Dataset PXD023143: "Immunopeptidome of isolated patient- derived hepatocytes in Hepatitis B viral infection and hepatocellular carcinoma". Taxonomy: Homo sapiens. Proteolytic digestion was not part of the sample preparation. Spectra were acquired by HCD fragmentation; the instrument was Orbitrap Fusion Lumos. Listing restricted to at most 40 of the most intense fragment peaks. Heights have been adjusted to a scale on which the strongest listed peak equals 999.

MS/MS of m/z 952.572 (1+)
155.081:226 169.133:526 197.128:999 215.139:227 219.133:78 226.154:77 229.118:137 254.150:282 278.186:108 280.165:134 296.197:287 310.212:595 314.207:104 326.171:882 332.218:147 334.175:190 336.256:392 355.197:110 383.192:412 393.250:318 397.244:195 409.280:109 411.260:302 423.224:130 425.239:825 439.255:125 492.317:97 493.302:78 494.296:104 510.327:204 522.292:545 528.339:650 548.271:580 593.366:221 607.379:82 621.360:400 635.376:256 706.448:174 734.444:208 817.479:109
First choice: VPVEPVLTV (prob. 0.99)
Modified residues: none
Chemical formula: C45H77N9O13
Explained intensity: 73%
Cleavages seen: 6 of 8
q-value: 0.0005
Protein: Pinin (PNN, Q9H307)
Organism: Homo sapiens
Measured neutral mass: 951.565 Da
Fragment annotation:
219.13: y2
332.22: y3
528.34: y5
197.13: b2
296.20: b3
425.24: b4
522.29: b5
621.36: b6
734.44: b7
314.21: y3-H2O
510.33: y5-H2O
817.48: b8-H2O
169.13: a2
397.24: a4
494.30: a5
593.37: a6
706.45: a7
215.14: internal LT
229.12: internal VE
310.21: internal PVL
326.17: internal PVE
411.26: internal PVLT
423.22: internal PVEP
439.26: internal EPVL
635.38: internal PVEPVL